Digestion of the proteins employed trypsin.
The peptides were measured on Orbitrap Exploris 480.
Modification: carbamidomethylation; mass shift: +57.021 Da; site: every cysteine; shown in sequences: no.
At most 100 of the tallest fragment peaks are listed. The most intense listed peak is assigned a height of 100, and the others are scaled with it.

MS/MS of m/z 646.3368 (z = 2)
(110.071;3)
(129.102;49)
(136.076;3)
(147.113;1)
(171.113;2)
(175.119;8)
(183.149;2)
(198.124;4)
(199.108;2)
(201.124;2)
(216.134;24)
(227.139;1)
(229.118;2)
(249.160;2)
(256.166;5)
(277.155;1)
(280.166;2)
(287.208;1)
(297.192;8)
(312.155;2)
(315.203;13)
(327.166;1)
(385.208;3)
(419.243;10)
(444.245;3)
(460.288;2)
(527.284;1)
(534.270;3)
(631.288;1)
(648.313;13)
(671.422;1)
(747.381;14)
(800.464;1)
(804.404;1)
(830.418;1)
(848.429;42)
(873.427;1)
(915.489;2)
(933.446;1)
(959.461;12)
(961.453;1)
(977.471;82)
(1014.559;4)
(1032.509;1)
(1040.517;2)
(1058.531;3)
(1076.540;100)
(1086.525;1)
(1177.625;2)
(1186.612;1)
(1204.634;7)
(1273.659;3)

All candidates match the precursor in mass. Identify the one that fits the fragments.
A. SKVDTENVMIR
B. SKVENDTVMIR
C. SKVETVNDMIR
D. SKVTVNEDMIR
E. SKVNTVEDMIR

The answer is C. Matched b and y ions stand at 8 for A, 10 for B, 13 for C, 9 for D and 9 for E.

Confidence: near certain
Ions assigned:
175.119	y1
198.124	b2-H2O
199.108	b2-NH3
201.124	int TV
216.134	b2
229.118	int VE
287.208	a3
297.192	b3-H2O
315.203	b3
419.243	y3
444.245	b4
527.284	b5-H2O
534.270	y4
631.288	y5-NH3
648.313	y5
747.381	y6
830.418	y7-H2O
848.429	y7
873.427	b8
959.461	y8-H2O
977.471	y8
1058.531	y9-H2O
1076.540	y9
1204.634	y10